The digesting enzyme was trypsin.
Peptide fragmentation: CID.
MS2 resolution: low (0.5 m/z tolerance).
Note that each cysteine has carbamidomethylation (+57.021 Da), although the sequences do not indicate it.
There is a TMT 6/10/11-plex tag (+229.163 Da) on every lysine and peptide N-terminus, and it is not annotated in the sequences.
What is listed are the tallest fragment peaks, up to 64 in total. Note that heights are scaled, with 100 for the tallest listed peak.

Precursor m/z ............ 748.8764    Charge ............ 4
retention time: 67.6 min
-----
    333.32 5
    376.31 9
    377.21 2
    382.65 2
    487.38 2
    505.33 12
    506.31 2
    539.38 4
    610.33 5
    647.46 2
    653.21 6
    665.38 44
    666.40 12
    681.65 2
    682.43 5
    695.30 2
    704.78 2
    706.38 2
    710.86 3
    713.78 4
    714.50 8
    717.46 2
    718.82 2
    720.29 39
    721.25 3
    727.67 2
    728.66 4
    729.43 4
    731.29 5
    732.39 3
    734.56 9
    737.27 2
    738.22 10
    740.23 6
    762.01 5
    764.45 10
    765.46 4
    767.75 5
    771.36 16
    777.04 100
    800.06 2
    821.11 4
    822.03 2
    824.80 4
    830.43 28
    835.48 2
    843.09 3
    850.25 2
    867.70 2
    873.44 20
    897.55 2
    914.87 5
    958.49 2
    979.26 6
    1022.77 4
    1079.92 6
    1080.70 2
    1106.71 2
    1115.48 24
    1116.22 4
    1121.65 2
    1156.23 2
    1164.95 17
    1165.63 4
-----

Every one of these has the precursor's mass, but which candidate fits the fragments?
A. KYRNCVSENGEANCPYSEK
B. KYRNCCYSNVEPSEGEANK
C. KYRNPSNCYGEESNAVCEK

Answer: C
Matches among the b and y ions: 7 for A, 5 for B and 26 for C.

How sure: firm
Fragment assignments: 376.31 is y1, 377.21 is y1 isotope, 505.33 is y2, 506.31 is y2 isotope, 665.38 is y3, 666.40 is y3 isotope, 720.29 is b14^3+, 764.45 is y4, 765.46 is y4 isotope, 777.04 is b16^3+, 830.43 is b17^3+, 873.44 is b18^3+, 979.26 is b12^2+, 1022.77 is b13^2+, 1115.48 is b15^2+, 1164.95 is b16^2+, 1165.63 is y8